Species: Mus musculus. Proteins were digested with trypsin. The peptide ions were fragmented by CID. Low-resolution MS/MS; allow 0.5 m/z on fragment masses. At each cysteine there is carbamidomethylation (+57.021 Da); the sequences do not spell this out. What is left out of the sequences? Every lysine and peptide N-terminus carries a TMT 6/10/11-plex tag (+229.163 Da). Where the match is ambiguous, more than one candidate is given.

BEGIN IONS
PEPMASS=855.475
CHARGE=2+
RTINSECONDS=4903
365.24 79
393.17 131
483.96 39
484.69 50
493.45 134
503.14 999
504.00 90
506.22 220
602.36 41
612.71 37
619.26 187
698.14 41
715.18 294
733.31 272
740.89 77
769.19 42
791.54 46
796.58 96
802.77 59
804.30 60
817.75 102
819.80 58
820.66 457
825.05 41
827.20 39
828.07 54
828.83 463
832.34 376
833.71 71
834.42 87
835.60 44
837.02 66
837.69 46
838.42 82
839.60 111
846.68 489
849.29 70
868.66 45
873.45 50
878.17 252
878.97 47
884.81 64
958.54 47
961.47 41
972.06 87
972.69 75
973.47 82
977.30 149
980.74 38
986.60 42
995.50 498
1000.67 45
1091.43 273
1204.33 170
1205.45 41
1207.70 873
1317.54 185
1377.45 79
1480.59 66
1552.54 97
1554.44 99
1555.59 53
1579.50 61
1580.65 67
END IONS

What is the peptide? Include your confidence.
{"YLLNVYPDGLTGR": "99%"}

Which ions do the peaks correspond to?
ion	m/z
y5	503.14
b8	1207.70
b6	995.50
precursor-H2O(2+)	846.68
b5	832.34
y7	715.18
y10	1091.43
b4	733.31
y8	878.17
b2	506.22
b3	619.26
y12	1317.54
y11	1204.33
y9	977.30
b1	393.17
y5 isotope	504.00
a1	365.24
b10	1377.45
a5	804.30
y8 isotope	878.97
y7-NH3	698.14
y11 isotope	1205.45

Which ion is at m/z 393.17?
m/z 393.17 represents b1, namely the first residue (Y), charge 1+.